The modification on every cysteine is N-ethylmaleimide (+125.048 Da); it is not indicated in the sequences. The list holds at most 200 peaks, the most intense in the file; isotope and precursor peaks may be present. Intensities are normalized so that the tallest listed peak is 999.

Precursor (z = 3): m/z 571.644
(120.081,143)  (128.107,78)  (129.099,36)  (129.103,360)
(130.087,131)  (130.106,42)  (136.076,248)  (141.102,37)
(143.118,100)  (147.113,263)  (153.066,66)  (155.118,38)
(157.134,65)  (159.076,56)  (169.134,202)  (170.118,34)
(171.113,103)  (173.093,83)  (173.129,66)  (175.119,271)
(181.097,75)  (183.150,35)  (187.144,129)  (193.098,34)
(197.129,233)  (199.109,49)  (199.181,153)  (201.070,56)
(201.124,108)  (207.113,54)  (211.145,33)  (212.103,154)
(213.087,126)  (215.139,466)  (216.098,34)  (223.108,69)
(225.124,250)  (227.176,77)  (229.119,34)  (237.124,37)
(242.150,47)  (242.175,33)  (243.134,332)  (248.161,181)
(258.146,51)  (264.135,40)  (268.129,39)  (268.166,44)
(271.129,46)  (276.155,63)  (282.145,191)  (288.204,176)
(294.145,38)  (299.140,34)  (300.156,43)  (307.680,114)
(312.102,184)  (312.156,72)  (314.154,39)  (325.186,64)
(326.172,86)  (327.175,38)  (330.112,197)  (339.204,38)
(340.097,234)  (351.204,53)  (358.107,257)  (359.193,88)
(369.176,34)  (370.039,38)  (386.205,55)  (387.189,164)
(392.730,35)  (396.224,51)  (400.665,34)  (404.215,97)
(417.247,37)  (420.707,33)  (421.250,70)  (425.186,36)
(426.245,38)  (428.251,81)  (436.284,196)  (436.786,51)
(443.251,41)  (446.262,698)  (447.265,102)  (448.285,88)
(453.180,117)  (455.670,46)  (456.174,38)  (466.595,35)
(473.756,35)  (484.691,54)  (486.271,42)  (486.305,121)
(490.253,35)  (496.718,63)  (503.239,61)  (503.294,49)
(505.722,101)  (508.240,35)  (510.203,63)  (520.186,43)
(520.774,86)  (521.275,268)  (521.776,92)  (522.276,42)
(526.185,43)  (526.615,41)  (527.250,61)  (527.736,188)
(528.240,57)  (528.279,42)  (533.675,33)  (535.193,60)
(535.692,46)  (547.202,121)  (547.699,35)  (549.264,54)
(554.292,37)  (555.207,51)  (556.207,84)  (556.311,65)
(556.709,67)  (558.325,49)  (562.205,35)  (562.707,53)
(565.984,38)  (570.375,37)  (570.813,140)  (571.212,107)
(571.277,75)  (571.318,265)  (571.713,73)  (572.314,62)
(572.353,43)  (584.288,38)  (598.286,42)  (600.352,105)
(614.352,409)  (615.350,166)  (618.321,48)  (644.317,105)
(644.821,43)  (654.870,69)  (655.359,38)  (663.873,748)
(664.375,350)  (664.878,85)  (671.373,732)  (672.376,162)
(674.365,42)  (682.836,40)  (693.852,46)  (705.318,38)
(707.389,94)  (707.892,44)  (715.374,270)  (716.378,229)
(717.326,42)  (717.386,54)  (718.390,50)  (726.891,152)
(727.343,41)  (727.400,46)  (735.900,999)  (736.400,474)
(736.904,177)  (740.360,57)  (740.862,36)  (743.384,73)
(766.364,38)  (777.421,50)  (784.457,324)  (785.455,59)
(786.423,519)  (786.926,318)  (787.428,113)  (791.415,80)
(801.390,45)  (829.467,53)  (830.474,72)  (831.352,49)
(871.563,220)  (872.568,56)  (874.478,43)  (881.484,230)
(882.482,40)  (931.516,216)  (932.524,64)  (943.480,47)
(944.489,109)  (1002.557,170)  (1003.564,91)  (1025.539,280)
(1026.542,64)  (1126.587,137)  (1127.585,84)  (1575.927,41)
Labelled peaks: 147.113 (y1); 248.161 (y2); 446.262 (y4); 830.474 (y7); 931.516 (y8); 1002.557 (y9); 558.325 (y10^2); 663.873 (y12^2); 707.389 (y13^2); 735.900 (y14^2); 786.423 (y15^2); 243.134 (b2); 300.156 (b3); 387.189 (b4); 598.286 (b6); 129.103 (y1-H2O); 130.087 (y1-NH3); 428.251 (y4-H2O); 654.870 (y12-H2O^2); 655.359 (y12-NH3^2); 726.891 (y14-H2O^2); 777.421 (y15-H2O^2); 225.124 (b2-H2O); 282.145 (b3-H2O); 369.176 (b4-H2O); 215.139 (a2); 359.193 (a4); 325.186 (internal-PNL); 396.224 (internal-PNLA); 486.271 (internal-TLRD); 130.106 (y1-H2O 13C); 447.265 (y4 13C); 664.375 (y12^2 13C); 664.878 (y12^2 13C2); 707.892 (y13^2 13C); 736.400 (y14^2 13C); 736.904 (y14^2 13C2); 786.926 (y15^2 13C); 787.428 (y15^2 13C2); 932.524 (y8 13C); 1003.564 (y9 13C)
Top hit: (+42.01)-VTGSPNLATLRDPTTK - strong
Chemical formula: C73H125N21O26
Theoretical neutral mass: 1711.9105 Da
Explained intensity: 38%
Bonds covered: 11 of 15
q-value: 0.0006
Protein: Staphylococcal nuclease domain-containing protein 1 (Tudor-SN, Q9W0S7)
Taxon: Drosophila melanogaster
Neutral mass: 1711.910 Da
Residues whose order the peaks leave open: P5-N6, L10-D12, P13-T14

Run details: Biological source: Drosophila melanogaster. Recorded for this sample: strain: S2R+; material: cells; genotype: control knockdown (lacZ dsRNA). enzyme=trypsin. These are HCD spectra acquired on Q Exactive Plus.